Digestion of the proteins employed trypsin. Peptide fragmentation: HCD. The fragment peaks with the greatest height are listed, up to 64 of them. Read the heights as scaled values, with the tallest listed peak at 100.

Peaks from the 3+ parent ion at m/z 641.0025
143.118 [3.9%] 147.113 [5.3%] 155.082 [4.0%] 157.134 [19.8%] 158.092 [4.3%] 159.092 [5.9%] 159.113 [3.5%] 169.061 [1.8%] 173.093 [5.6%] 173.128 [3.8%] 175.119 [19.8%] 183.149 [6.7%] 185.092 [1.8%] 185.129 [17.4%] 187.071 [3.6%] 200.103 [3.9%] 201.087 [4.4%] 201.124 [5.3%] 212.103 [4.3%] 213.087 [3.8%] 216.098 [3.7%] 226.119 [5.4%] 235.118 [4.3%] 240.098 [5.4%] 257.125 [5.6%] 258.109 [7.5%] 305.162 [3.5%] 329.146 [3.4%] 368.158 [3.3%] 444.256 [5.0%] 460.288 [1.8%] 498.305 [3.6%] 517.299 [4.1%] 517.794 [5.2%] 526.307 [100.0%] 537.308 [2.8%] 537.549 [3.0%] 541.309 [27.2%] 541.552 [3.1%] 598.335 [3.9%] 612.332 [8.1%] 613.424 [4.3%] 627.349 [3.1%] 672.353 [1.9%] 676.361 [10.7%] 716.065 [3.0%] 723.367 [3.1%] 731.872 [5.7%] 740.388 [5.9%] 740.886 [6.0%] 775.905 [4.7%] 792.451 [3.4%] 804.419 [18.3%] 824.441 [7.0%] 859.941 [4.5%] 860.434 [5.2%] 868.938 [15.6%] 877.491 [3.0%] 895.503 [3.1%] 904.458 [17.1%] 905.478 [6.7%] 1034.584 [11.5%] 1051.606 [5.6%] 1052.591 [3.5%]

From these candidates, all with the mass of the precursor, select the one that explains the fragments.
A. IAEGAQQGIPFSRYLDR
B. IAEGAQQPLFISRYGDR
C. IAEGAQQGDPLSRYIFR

Answer C: IAEGAQQGDPLSRYIFR.

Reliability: 0.99
Peaks accounted for:
157.134	a2
158.092	y1-NH3
169.061	internal EG-H2O
173.093	internal AE-CO
173.128	internal LS-CO
175.119	y1
185.092	internal DP-CO
185.129	b2
187.071	internal EG
200.103	internal AQ
201.087	internal AE
201.124	internal LS
213.087	internal DP
240.098	internal AEG-H2O
257.125	internal QQ
258.109	internal AEG
305.162	y2-NH3
329.146	internal AEGA
517.299	y8-H2O 2+
517.794	y8-NH3 2+
526.307	y8 2+
598.335	y4
612.332	y10 2+
676.361	y11 2+
731.872	y12-NH3 2+
740.388	y12 2+
740.886	y12 2+ 13C
775.905	y13 2+
804.419	y14 2+
824.441	y6-NH3
859.941	y15-H2O 2+
860.434	y15-NH3 2+
868.938	y15 2+
904.458	y16 2+
1034.584	y8-NH3
1051.606	y8